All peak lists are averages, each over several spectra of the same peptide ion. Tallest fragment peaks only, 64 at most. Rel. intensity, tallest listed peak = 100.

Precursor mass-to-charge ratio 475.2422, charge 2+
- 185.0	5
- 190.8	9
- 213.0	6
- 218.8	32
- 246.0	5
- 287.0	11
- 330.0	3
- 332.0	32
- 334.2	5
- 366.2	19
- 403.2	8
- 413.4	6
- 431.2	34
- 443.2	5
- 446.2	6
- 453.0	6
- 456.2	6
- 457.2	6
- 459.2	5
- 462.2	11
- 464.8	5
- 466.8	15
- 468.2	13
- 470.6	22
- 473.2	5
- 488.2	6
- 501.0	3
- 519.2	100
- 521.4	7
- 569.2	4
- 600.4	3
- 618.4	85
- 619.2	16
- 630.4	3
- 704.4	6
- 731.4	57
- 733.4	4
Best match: SMIVGESAR
P(correct): 0.99
Chemical formula: C38H68N12O14S | Monoisotopic mass: 948.4699 Da | Explained intensity: 63% | Bonds covered: 5 of 8
Ion assignments: 246.0 is y(2); 332.0 is b(3); 366.2 is y(7)++; 403.2 is a(4); 431.2 is b(4); 462.2 is y(4); 488.2 is b(5); 519.2 is y(5); 618.4 is y(6); 704.4 is b(7); 731.4 is y(7)

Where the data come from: Organism: Danio rerio. For these spectra the fragmentation method was CID. Fragments were measured at unit resolution, so match them within 0.5 m/z.